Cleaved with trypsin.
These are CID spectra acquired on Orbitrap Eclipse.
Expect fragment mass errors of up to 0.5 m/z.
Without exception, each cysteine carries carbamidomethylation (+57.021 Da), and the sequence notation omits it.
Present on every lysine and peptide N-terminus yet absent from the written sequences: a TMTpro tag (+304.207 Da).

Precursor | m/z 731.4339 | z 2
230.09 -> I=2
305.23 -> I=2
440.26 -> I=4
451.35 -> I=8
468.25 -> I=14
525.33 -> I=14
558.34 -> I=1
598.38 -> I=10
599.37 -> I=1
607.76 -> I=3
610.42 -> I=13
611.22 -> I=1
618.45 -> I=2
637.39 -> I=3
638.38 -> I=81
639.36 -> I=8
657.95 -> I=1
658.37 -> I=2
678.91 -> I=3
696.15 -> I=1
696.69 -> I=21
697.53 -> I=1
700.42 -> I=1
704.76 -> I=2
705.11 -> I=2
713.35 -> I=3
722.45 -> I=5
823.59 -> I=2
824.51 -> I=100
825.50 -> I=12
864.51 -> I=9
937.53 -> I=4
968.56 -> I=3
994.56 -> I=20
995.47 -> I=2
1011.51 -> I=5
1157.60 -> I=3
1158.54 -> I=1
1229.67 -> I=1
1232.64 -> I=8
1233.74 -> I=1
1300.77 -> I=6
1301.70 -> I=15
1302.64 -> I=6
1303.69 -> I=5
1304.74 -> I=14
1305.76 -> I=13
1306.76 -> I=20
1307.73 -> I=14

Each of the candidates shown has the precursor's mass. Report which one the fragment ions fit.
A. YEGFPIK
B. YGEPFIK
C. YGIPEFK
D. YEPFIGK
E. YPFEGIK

Best fit: C

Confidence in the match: 0.99
Peak labels:
y4	824.51
b3	638.38
y6	994.56
b2	525.33
b1	468.25
a3	610.42
y4 13C	825.50
y2	598.38
b5	864.51
b3 13C	639.36
y1	451.35
precursor-H2O 2+	722.45
b6	1011.51
a1	440.26
y5	937.53
y6 13C	995.47
y2 13C	599.37